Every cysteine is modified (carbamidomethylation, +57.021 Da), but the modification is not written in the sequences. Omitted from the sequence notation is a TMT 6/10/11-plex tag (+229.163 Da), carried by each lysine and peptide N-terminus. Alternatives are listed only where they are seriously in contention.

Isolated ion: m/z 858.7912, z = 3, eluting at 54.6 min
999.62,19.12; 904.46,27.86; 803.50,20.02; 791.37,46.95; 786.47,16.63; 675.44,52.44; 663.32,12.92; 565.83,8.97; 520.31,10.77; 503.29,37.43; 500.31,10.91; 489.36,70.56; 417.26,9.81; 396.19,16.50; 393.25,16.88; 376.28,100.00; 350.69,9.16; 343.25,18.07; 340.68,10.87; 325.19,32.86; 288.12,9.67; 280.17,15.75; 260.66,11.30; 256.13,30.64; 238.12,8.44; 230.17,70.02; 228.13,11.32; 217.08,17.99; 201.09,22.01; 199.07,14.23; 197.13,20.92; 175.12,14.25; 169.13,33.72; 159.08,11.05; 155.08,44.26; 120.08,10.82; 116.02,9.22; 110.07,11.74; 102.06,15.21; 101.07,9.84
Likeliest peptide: LCCQLSEAEPGTPVQWLK
Assignment confidence: 0.99
Next best: none close
Mods: only the fixed ones
Chemical formula: C108[13C]8H186N26[15N]2O33S2
Calculated mass: 2573.3388 Da
Share of listed intensity explained: 83%
Cleavages seen: 10 of 17
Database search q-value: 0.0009
Taxon: Mus musculus
Neutral mass: 2573.352 Da
Ions assigned: y1+ = 376.28, y2+ = 489.36, tag ion = 230.17, y3+ = 675.44, b4+ = 791.37, int PG = 155.08, b2+ = 503.29, int PV-CO = 169.13, int PVQ = 325.19, int PGT = 256.13, b5+ = 904.46, int EA = 201.09, int PV = 197.13, y4+ = 803.50, y6+ = 999.62, b1+ = 343.25, int SE = 217.08, y4-NH3+ = 786.47, imm(E) = 102.06, int SE-H2O = 199.07, b3+ = 663.32, int VQ = 228.13, int GT = 159.08, y6++ = 500.31, imm(Q) = 101.07, int SEA = 288.12, int PGT-H2O = 238.12

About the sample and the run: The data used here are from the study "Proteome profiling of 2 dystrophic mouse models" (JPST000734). The sample is from Mus musculus. Experimental condition: strain: C57BL/6 background; material: tibialis anterior muscle; health: mixed: healthy and Duchenne muscular dystrophy models; time: 80 weeks of age; multiplexed genotypes: wild type, mdx, mdx52 (3 mice each); fraction: IEF fraction 58. Proteolytic enzyme: trypsin. Which instrument and fragmentation? Q Exactive and HCD.